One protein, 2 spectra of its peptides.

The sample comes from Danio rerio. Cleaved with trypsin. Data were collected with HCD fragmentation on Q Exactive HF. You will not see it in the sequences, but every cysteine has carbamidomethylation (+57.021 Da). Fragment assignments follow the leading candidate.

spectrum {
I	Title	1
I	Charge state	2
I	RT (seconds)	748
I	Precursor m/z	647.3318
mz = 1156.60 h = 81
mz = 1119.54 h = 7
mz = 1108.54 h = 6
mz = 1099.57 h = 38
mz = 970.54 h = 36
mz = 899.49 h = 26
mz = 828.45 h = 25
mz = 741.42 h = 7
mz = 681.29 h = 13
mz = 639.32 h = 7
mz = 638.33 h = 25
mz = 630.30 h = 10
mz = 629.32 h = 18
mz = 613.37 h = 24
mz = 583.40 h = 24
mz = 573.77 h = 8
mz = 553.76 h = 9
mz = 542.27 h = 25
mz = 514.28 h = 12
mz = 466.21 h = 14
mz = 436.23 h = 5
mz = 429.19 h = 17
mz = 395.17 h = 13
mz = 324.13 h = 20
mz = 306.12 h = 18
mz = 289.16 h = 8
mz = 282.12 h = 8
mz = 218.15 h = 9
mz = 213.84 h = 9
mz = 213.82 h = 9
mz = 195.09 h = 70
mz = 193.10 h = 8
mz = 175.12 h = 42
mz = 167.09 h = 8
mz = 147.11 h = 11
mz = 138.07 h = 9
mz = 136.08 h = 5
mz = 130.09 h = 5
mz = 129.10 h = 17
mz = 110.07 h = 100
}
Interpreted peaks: 175.12: y1, 613.37: y5, 741.42: y6, 828.45: y7, 899.49: y8, 970.54: y9, 1099.57: y10, 1156.60: y11, 195.09: b2, 324.13: b3, 395.17: b4, 466.21: b5, 681.29: b7, 1119.54: b11, 306.12: b3-18, 167.09: a2, 638.33: p-18^2+, 110.07: immonium H
Proposed sequence: HGEAASQPLIDR - 0.99

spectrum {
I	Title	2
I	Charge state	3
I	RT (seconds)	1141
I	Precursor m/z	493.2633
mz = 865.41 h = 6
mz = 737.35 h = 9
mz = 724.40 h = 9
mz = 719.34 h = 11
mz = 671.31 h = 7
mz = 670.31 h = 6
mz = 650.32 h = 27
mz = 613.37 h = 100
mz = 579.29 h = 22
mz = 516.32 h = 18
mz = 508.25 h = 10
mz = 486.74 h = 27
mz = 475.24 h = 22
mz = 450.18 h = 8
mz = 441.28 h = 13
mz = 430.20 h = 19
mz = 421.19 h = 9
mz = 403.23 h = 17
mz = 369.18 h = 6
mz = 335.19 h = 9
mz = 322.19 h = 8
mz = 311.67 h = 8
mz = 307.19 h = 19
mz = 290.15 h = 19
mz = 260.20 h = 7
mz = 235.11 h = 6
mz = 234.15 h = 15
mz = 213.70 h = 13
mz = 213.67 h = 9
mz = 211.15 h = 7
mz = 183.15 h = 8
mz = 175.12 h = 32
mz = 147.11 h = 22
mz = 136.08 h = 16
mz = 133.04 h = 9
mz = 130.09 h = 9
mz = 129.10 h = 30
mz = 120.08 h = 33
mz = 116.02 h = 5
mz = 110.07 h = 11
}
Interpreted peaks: 175.12: y1, 290.15: y2, 403.23: y3, 516.32: y4, 613.37: y5, 307.19: y5^2+, 322.19: b3, 508.25: b5, 579.29: b6, 650.32: b7, 737.35: b8, 369.18: b8^2+, 865.41: b9, 724.40: y6-17, 719.34: b8-18, 183.15: internal PL-28, 211.15: internal PL, 110.07: immonium H
Proposed sequence: ALHGEAASQPLIDR - 0.99

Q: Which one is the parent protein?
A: Collagen alpha-1(XII) chain (col12a1b, A0A8M6YUY1).